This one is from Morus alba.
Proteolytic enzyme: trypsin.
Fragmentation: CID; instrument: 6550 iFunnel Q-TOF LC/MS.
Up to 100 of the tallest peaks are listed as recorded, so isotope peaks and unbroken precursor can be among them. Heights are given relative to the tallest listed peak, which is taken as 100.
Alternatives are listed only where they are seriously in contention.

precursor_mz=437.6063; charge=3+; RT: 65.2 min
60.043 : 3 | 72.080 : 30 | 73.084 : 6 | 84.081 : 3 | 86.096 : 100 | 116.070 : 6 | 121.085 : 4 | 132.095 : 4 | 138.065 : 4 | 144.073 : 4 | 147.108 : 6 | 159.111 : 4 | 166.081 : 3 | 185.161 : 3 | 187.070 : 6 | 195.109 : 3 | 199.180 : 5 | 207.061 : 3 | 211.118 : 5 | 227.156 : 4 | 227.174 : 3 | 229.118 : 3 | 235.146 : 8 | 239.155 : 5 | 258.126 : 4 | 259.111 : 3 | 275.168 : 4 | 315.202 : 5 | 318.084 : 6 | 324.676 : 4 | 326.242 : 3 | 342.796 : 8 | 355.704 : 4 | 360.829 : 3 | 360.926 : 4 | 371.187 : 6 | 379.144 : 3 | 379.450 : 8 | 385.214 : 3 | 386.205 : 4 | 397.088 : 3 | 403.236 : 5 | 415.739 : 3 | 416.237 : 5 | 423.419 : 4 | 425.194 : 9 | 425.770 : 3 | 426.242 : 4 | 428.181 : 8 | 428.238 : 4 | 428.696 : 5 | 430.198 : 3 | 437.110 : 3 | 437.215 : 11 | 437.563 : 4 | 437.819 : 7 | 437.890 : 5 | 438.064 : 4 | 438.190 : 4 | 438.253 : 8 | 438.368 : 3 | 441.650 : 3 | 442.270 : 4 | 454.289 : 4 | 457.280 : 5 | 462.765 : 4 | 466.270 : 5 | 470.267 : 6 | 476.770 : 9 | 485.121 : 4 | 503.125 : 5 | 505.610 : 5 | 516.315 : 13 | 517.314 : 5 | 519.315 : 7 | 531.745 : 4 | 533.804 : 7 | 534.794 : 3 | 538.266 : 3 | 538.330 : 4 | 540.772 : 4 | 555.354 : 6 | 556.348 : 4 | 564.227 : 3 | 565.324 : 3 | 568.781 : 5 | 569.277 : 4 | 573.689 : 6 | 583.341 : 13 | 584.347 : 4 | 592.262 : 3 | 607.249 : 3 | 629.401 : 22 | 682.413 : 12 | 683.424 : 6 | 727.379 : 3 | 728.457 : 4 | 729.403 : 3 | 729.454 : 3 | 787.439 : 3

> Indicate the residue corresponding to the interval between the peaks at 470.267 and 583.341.
Here the gap is 113.074, a match for leucine or isoleucine (L/I) with its residue mass of 113.084.

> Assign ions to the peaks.
275.168	y2
403.236	y3
516.315	y4
629.401	y5
315.202	y5 2+
728.457	y6
470.267	b5
583.341	b6
682.413	b7
386.205	y3-NH3
565.324	b6-H2O
185.161	a2
442.270	a5
555.354	a6
326.242	internal LVL
72.080	immonium V
84.081	immonium K-NH3
86.096	immonium L/I
73.084	immonium V isotope
517.314	y4 isotope
584.347	b6 isotope
729.454	y6 isotope

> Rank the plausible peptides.
LVEGALVLIQQK
Match probability: 99%

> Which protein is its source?
Putative nitronate monooxygenase (L484_010808, W9SAP4, Morus notabilis), residues 317 to 328.